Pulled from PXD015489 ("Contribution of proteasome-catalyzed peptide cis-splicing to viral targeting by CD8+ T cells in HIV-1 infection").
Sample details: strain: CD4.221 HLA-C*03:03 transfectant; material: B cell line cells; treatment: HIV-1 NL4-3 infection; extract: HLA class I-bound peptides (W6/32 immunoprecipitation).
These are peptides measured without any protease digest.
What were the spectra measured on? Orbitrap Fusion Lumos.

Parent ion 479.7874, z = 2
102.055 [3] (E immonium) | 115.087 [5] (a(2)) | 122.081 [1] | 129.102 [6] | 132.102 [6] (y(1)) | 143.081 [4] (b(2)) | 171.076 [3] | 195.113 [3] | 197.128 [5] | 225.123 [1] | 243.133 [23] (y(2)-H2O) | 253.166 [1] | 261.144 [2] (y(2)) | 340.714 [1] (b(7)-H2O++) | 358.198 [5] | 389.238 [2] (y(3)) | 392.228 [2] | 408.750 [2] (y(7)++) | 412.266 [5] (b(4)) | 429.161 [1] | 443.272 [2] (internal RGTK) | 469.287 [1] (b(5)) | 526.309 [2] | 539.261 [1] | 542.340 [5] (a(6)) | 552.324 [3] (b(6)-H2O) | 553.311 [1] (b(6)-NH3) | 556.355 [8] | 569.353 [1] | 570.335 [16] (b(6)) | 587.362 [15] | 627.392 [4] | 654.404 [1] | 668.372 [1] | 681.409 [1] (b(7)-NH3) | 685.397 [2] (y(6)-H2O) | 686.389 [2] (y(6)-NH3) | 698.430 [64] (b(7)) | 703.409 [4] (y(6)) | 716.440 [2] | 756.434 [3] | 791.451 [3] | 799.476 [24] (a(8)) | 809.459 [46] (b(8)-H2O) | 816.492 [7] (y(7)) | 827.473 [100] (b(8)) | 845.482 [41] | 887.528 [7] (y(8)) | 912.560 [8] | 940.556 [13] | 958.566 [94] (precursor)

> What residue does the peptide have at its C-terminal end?
Leucine or isoleucine, i.e. L/I.

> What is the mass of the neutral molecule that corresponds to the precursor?
It comes to 957.560 Da, via (m/z − 1.00728) × 2.

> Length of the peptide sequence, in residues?
It has 9 residues.

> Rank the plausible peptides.
AAIRGTKEL, probability 99%